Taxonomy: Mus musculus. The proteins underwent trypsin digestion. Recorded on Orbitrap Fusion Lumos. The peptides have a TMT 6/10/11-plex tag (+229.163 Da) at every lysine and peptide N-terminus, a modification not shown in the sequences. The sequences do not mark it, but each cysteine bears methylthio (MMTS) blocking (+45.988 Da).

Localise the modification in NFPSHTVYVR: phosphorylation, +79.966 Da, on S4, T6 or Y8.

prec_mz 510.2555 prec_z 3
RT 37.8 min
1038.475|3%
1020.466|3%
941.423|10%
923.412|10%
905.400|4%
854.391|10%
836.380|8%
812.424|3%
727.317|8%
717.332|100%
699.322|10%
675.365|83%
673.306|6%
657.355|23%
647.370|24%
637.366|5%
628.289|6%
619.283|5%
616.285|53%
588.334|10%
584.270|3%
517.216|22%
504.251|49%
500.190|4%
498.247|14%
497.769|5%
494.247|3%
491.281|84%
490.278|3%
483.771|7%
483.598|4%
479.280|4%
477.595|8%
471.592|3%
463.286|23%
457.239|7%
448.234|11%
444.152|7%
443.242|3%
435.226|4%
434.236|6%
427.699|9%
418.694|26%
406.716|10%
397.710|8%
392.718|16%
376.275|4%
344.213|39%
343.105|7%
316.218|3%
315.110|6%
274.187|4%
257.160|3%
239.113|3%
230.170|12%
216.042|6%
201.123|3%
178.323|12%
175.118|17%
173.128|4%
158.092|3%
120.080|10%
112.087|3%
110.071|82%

Placement on Y8 fits b6++ at 457.239, y3 at 517.216 and y4 at 616.285; placement on T6 does not. y4 at 616.285, b4 at 675.365 and y5 at 717.332 can be matched with the modification on Y8, but not with it on S4. The position is Y8, as in NFPSHTVY(+79.97)VR.

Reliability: very strong, 99%
Identified fragments:
y1: 175.12
y2: 274.19
y3: 517.22
y4: 616.29
y5: 717.33
y6: 854.39
y6++: 427.70
y7: 941.42
y8: 1038.48
b1: 344.21
b2: 491.28
b3: 588.33
b4: 675.37
b5: 812.42
b5++: 406.72
b6++: 457.24
b8++: 628.29
y1-NH3: 158.09
y2-NH3: 257.16
y3-NH3: 500.19
y5-H2O: 699.32
y6-H2O: 836.38
y6-H2O++: 418.69
y7-H2O: 923.41
y8-H2O: 1020.47
y9-H2O++: 584.27
b4-H2O: 657.36
b5-H2O++: 397.71
b6-H2O++: 448.23
b7-H2O++: 497.77
b8-H2O++: 619.28
a1: 316.22
a2: 463.29
a4: 647.37
precursor-H3PO4+++: 477.60
precursor-H2O+++: 504.25
int. TV-CO: 173.13
int. TV: 201.12
int. HT: 239.11
int. VY(+79.97)-CO: 315.11
int. VY(+79.97): 343.11
int. TVY(+79.97): 444.15
immonium H: 110.07
immonium R-NH3: 112.09
immonium F: 120.08
immonium Y(ph): 216.04
intact tag: 230.17